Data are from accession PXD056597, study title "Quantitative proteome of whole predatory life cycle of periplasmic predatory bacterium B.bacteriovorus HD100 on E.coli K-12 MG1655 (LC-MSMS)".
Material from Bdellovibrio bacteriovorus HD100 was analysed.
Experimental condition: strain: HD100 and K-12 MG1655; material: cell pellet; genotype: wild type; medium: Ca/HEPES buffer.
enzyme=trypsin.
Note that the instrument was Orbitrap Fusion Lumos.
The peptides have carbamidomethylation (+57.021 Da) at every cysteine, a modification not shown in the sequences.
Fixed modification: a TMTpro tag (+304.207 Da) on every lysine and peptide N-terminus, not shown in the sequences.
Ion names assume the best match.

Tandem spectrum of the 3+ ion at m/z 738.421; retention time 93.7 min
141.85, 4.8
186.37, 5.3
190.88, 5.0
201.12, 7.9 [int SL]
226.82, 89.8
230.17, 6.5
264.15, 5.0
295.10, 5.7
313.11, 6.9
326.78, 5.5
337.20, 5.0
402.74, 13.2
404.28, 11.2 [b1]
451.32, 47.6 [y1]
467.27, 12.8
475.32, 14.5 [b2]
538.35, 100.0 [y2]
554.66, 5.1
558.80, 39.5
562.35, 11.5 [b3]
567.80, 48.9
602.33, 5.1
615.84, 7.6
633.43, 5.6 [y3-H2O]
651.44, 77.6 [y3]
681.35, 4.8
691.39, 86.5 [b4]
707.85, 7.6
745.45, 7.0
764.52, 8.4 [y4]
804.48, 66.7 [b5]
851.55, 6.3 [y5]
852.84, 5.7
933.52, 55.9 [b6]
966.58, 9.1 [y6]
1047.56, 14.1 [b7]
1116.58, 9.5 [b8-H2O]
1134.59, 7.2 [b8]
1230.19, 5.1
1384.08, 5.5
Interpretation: VASEIENSLDSLLSK (confidence 0.99)
Molecular formula: C84[13C]14H167N19[15N]4O33
Monoisotopic mass: 2212.2448 Da
Explained intensity: 64%
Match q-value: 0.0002
Neutral mass: 2212.241 Da
Residues whose order the peaks leave open: none